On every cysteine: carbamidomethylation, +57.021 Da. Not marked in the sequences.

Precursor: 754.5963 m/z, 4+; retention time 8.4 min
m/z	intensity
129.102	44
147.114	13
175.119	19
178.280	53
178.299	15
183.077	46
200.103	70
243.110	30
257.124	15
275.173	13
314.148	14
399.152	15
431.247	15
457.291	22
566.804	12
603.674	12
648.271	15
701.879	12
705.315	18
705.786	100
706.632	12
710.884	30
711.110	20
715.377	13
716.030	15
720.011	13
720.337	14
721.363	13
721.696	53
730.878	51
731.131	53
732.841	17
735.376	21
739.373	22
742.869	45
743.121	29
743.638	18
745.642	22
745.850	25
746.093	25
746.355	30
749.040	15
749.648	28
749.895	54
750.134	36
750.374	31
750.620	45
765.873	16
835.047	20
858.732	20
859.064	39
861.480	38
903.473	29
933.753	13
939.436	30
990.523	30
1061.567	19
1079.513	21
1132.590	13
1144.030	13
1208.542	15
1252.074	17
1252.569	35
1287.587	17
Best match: AQGGQASEEGADRNGGPGEDAAEGQTKTAAGK
Chance of being right: 0.90
PTMs: none | Calculated mass: 3014.3562 Da | Explained intensity: 38% | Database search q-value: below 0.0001 | From protein: Cell growth-regulating nucleolar protein (Lyar, Q08288) | Location: 247-278 | Order not shown by the fragments: A1-Q2, G10-G16, P17-D20, G24-A29, A30-G31
Assigned peaks:
| m/z | ion |
|---|---|
| 200.103 | b2+ |
| 183.077 | b2-NH3+ |
| 129.102 | y1-H2O+ |
| 859.064 | y27+++ isotope |
| 861.480 | y9+ |
| 1252.569 | y26++ isotope |
| 990.523 | y10+ |
| 939.436 | y30+++ |
| 243.110 | QGG internal |
| 1079.513 | y23++ |
| 858.732 | y27+++ |
| 835.047 | y26+++ |
| 1061.567 | y11+ |
| 1287.587 | y27++ |
| 1252.074 | y26++ |
| 765.873 | y16++ |
| 257.124 | b3+ |
| 399.152 | PGED internal |
| 431.247 | y9++ |
| 1208.542 | y25++ |
| 314.148 | b4+ |
| 720.011 | y23+++ |
| 275.173 | y3+ |
| 1132.590 | y12+ |
| 1144.030 | y24++ |
| 147.114 | y1+ |
| 566.804 | y12++ |

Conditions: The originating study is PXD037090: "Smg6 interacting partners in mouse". Taxonomy: Mus musculus. Sample details: material: chromatoid body from testis; genotype: control (Smg6 floxed, Ngn3-Cre negative); extract: DDX4 immunoprecipitation (chromatoid body isolation). The protease used was trypsin. MS instrument: LTQ Orbitrap Elite | fragmentation: HCD.